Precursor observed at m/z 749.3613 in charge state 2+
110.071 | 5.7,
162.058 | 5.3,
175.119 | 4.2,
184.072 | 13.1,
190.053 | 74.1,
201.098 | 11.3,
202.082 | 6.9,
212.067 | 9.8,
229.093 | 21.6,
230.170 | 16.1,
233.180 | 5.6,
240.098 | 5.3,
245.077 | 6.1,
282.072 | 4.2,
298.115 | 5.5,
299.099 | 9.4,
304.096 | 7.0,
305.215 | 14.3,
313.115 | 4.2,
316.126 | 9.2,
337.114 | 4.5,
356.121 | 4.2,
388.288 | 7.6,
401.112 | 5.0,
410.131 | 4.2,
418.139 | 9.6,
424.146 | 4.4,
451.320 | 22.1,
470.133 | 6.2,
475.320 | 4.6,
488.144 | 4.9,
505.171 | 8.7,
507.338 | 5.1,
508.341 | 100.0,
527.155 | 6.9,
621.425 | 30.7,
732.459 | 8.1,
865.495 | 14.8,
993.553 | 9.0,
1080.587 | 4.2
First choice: (+42.01)-M(+15.99)NNSGADEIGK(+304.21)
Certainty: 0.99
PTMs: acetylation on the N-terminus, oxidation on M1 and a TMTpro tag on K11; Molecular formula: C54[13C]7H101N15[15N]2O24S; Calculated monoisotopic mass: 1496.7102 Da; Error: -1.4 ppm; Backbone bonds with an ion: 8 of 10; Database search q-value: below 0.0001; Protein match: DAZ-associated protein 1 (DAZAP1, Q96EP5); Residues: 1-11; Precursor neutral mass: 1496.708 Da; Order not shown by the fragments: G5-A6, D7-E8
Explained peaks:
  162.058 a1
  184.072 internal NS-H2O
  190.053 b1
  201.098 internal NN-CO
  202.082 internal NS
  229.093 internal NN
  240.098 b2-CH4SO
  245.077 internal DE
  298.115 internal NNS-H2O
  304.096 b2
  305.215 cleaved tag
  316.126 internal NNS
  401.112 b3-NH3
  418.139 b3
  451.320 y1
  488.144 b4-NH3
  505.171 b4
  508.341 y2
  621.425 y3
  732.459 y4-H2O
  865.495 y5
  993.553 y7
  1080.587 y8

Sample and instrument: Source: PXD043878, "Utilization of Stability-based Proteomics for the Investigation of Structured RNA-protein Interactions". Species of origin: Homo sapiens. Experimental condition: strain: LNCaP; material: nuclear lysate. Proteolysis was carried out with trypsin. Instrument used: Orbitrap Exploris 480. Fragmentation used: HCD.